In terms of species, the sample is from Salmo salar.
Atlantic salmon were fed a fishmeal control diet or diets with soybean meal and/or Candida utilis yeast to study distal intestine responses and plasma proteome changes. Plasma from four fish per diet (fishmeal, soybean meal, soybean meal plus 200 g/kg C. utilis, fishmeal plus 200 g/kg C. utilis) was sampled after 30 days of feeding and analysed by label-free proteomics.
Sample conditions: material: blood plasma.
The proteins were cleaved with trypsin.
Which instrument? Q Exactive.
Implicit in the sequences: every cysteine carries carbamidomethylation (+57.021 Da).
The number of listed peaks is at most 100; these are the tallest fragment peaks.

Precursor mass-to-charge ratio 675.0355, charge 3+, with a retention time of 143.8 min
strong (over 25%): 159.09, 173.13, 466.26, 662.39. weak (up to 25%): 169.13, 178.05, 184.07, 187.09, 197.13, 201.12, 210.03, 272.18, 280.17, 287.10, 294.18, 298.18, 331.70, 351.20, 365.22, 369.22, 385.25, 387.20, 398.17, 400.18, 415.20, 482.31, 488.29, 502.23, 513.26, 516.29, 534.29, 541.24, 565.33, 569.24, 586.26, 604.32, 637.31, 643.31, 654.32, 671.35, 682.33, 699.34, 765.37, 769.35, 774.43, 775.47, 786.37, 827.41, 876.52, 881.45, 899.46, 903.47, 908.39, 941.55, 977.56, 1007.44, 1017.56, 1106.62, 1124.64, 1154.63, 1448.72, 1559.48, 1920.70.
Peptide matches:
1. SLWLDGNLFTTLPVTAFK, very high
PTMs: none; Formula: C97H147N21O26; Monoisotopic mass: 2022.0826 Da; Mass error: +1.0 ppm; Share of listed intensity explained: 76%; Backbone bonds with an ion: 12 of 17
Annotated peaks: 159.09 [imm W] | 169.13 [internal PV-CO] | 173.13 [a2] | 197.13 [internal PV] | 201.12 [b2] | 280.17 [internal PVT-H2O] | 287.10 [internal DGN] | 294.18 [y2] | 298.18 [internal PVT] | 331.70 [y6²⁺] | 365.22 [y3] | 369.22 [internal PVTA] | 387.20 [b3] | 400.18 [internal LDGN] | 415.20 [internal WLD] | 466.26 [y4] | 565.33 [y5] | 654.32 [b6-H2O] | 662.39 [y6] | 769.35 [b7-NH3] | 775.47 [y7] | 786.37 [b7] | 876.52 [y8] | 881.45 [b8-H2O] | 899.46 [b8] | 903.47 [y16-NH3²⁺] | 977.56 [y9] | 1106.62 [y10-H2O] | 1124.64 [y10]